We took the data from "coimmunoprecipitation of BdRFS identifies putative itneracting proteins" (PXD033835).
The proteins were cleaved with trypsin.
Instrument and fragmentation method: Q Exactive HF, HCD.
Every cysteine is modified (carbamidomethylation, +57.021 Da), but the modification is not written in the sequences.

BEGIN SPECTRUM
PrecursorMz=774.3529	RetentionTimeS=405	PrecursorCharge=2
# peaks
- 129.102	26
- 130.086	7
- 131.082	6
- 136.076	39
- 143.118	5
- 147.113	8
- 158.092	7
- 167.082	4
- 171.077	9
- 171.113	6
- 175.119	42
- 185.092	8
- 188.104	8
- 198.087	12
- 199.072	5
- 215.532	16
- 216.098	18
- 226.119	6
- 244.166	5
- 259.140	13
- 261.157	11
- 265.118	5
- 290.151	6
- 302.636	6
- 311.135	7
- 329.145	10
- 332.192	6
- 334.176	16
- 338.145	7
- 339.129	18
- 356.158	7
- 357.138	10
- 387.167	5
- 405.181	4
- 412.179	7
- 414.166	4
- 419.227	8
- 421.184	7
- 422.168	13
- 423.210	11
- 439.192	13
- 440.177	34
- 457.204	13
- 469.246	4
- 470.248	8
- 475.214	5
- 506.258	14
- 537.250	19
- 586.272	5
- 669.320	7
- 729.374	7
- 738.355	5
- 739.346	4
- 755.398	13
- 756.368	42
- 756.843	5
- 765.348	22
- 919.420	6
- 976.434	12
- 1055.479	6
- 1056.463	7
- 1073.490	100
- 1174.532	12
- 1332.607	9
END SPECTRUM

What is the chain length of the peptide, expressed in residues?
It contains 15 residues.

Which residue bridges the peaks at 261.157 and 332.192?
gap=71.035; residue=alanine (A); residue mass=71.037

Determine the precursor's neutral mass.
1546.691 Da, which is the difference m/z − 1.00728 multiplied by 2.

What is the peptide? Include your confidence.
1. QSGTTPGYSYSSANK, almost certain, 99%

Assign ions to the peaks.
y1-H2O = 129.10 | y1-NH3 = 130.09 | imm. Y = 136.08 | y1 = 147.11 | a2 = 188.10 | b2-H2O = 198.09 | b2-NH3 = 199.07 | b2 = 216.10 | y2 = 261.16 | y3 = 332.19 | b4-H2O = 356.16 | b4-NH3 = 357.14 | int(YSY) = 414.17 | y4 = 419.23 | b5-H2O = 457.20 | b5 = 475.21 | y5 = 506.26 | y10++ = 537.25 | y6 = 669.32 | p-H2O++ = 765.35 | y8 = 919.42 | y9 = 976.43 | y10-H2O = 1055.48 | y10-NH3 = 1056.46 | y10 = 1073.49 | y11 = 1174.53 | y13 = 1332.61

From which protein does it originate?
Cytochrome c domain-containing protein (LOC100826967, I1HJA9), residues 48 to 62 (not unique: other genes encoding it, 1).

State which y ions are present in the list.
y1, y2, y3, y4, y5, y6, y8, y9, y10, y11 and y13.